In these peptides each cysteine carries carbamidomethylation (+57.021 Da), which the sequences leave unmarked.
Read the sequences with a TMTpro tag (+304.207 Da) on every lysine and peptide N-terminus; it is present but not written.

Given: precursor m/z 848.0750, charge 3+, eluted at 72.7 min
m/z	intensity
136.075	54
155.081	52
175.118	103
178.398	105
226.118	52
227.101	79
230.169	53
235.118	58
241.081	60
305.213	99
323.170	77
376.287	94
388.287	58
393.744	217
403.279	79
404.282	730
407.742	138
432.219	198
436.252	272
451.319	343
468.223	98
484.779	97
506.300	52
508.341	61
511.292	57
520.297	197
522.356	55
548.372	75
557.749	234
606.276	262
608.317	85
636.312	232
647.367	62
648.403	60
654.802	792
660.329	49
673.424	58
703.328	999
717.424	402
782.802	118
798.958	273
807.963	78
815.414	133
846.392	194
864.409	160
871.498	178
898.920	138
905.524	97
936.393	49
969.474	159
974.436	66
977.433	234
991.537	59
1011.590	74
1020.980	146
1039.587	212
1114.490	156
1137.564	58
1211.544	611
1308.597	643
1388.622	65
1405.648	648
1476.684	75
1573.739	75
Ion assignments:
mz,ion
175.118,y1
432.219,y3
660.329,y5
846.392,y7
977.433,y8
1114.490,y9
557.749,y9^2
1211.544,y10
606.276,y10^2
1308.597,y11
654.802,y11^2
1405.648,y12
703.328,y12^2
1476.684,y13
1573.739,y14
864.409,y16^2
404.282,b1
648.403,b3
969.474,b6
1137.564,b8
1388.622,y12-17
898.920,y17-98^2
1020.980,y19-98^2
717.424,b4-98
871.498,b6-98
1039.587,b8-98
376.287,a1
155.081,internal PG
226.118,internal GPA
235.118,internal PH
323.170,internal PGPA
305.213,whole tag
Candidate: VPFS[Phospho]PGPAPPPHMGELDQER (prob. 0.99)
Mods: phosphorylation on S4 | Formula: C104[13C]7H170N27[15N]2O35PS | Mass error: -0.6 ppm | Share of listed intensity explained: 69% | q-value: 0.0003 | Precursor neutral mass: 2541.203 Da | Order not shown by the fragments: P2-F3, P5-G6, G14-E15, L16-D17, Q18-E19

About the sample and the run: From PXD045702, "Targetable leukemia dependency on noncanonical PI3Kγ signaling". Sampled organism(s): Homo sapiens. Conditions of this sample: extract: phosphopeptide enrichment (Fe-NTA). Peptides were produced with trypsin as the protease. Peptides were fragmented with HCD and the spectra were recorded on Orbitrap Fusion Lumos.